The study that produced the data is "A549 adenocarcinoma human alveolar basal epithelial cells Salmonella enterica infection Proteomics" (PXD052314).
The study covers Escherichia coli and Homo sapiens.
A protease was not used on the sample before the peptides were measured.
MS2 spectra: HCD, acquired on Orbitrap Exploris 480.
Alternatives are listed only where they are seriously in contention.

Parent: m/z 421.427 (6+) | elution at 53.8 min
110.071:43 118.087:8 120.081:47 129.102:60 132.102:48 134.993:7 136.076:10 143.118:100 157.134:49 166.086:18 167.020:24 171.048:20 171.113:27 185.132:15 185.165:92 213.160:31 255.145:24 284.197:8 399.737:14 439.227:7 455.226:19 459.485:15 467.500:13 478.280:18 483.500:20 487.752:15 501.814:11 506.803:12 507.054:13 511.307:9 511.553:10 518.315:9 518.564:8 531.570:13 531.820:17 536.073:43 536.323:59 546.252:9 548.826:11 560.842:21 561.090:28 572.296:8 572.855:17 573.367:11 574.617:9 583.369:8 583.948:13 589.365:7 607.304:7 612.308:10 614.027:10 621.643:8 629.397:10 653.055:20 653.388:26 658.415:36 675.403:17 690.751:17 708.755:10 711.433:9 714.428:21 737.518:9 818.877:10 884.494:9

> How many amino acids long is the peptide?
Residue count: 23.

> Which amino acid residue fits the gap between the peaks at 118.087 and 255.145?
Gap 137.058: histidine (H), residue mass 137.059.

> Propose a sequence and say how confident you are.
#1 AVLVALKRAQSELAAHQKKILHV: 0.99

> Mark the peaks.
| m/z | ion |
|---|---|
| 143.118 | a(2) |
| 110.071 | H immonium |
| 171.113 | b(2) |
| 653.388 | y(17)^3 M+1 |
| 255.145 | y(2) |
| 560.842 | b(11)-NH3^2 |
| 714.428 | y(19)^3 |
| 653.055 | y(17)^3 |
| 690.751 | y(18)^3 |
| 572.855 | y(10)^2 |
| 501.814 | y(8)^2 |
| 629.397 | y(11)^2 |
| 284.197 | b(3) |
| 118.087 | y(1) |

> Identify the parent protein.
Proteasome subunit alpha type-1 (PSMA1, P25786, Homo sapiens), residues 44 to 66.

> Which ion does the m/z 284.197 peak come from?
The ion observed at m/z 284.197 is b(3). It represents the first 3 residues (AVL), charge 1+.

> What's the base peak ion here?
The peak at m/z 143.118 is the ion a(2), which here means the first 2 residues (AV), charge 1+, minus CO.